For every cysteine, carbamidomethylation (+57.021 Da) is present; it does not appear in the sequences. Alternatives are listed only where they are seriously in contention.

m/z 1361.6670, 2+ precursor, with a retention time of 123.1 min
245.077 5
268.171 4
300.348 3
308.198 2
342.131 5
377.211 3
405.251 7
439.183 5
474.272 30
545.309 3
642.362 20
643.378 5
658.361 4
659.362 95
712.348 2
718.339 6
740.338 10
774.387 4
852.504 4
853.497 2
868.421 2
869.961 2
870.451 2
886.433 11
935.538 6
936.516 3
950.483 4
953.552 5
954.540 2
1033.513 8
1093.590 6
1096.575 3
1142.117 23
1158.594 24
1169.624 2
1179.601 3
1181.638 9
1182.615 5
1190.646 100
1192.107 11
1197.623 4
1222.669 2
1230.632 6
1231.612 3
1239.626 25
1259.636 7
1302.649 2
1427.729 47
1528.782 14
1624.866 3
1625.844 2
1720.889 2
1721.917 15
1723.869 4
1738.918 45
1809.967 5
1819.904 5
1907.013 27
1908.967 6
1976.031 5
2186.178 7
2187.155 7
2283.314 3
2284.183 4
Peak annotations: b2 = 245.08, y2 = 268.17, internal PPL = 308.20, b3 = 342.13, internal PPPL = 405.25, b4 = 439.18, y5 = 659.36, b7-H3PO4 = 718.34, y6 = 774.39, y16 2+ = 869.96, y7-NH3 = 870.45, b9-H3PO4 = 886.43, y21-H3PO4 2+ = 1093.59, b11-H3PO4 = 1096.58, y22-H3PO4 2+ = 1142.12, y10 = 1158.59, y23-H3PO4 2+ = 1190.65, b12-H3PO4 = 1197.62, y23-H2O 2+ = 1230.63, y23 2+ = 1239.63, y11 = 1259.64, y13 = 1427.73, y14 = 1528.78, y16-H2O = 1720.89, y16 = 1738.92, y17 = 1809.97, y18 = 1907.01, y19-H3PO4 = 1976.03, y21-H3PO4 = 2186.18
Proposed sequence: DEPPPLS(ph)PAPLTPATPSSLDPFFSR(+6) (confidence 0.99)
Monoisotopic mass: 2721.3034 Da; Precursor mass error: +5.9 ppm; Share of listed intensity explained: 71%; Backbone bonds with an ion: 13 of 24; Protein: E3 ubiquitin-protein ligase HUWE1 (HUWE1, Q7Z6Z7); Position in protein: 3913-3937; Measured neutral mass: 2721.319 Da

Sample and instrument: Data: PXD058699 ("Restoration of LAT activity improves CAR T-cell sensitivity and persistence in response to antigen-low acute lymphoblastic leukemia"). In terms of species, the sample is from Homo sapiens. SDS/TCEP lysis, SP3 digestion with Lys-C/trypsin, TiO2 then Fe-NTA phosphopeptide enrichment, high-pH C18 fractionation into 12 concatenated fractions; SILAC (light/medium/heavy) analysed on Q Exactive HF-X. The sample: strain: Jurkat (CD22BBz CAR clone) co-incubated with NALM6; material: cells; time: 15 min co-incubation; extract: phosphopeptides (TiO2 and Fe-NTA enrichment); fraction: high pH fraction 11. The digest was prepared with trypsin. Acquisition: HCD on Q Exactive HF-X.